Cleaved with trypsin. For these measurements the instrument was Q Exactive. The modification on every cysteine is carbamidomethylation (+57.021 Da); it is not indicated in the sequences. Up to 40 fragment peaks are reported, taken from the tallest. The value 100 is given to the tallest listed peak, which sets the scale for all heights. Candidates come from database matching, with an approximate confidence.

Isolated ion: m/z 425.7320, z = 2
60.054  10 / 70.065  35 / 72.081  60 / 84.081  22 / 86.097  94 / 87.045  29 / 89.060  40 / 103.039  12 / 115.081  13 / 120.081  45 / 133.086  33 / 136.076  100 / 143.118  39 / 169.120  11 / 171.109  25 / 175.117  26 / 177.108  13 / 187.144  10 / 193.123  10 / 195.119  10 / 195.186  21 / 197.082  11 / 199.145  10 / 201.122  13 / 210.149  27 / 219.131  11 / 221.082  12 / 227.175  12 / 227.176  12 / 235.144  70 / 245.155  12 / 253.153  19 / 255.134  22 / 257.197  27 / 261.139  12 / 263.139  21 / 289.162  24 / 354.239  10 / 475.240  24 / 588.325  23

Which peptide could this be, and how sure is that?
YVLWGGR
Assignment confidence: 0.98

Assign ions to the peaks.
y1 (175.12), y3 (289.16), y4 (475.24), y5 (588.33), b2 (263.14), a2 (235.14), immonium V (72.08), immonium L/I (86.10), immonium Y (136.08)

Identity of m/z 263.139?
It is b2 at m/z 263.139: the first 2 residues (YV), charge 1+.

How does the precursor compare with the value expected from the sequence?
With a calculated m/z of 425.7321, the error comes to -0.3 ppm.